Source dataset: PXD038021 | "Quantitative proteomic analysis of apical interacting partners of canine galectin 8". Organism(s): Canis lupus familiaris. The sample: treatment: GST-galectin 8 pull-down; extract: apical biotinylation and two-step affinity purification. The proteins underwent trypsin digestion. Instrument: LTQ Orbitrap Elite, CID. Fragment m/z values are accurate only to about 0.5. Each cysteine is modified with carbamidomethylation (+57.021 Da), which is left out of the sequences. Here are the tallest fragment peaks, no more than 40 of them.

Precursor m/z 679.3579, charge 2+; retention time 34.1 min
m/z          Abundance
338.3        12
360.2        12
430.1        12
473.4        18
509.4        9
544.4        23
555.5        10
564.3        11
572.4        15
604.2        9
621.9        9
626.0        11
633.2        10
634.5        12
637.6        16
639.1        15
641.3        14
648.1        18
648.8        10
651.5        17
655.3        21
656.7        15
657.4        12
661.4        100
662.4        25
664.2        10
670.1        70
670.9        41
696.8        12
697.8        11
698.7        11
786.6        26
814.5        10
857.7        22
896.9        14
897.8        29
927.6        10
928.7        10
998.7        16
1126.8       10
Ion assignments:
y3: 360.2
y4: 473.4
y5: 544.4
b6: 572.4
precursor-H2O(2+): 670.1
y7: 786.6
b8: 814.5
y8: 857.7
y9: 928.7
b10: 998.7
b11: 1126.8
Ranked matches:
* TEQAAALEALQGR [near certain]
Monoisotopic mass: 1356.6997 Da | Mass error: +1.1 ppm | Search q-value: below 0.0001 | Organism: Canis lupus | Precursor neutral mass: 1356.701 Da | Residues whose order the peaks leave open: T1-A4, L7-E8, G12-R13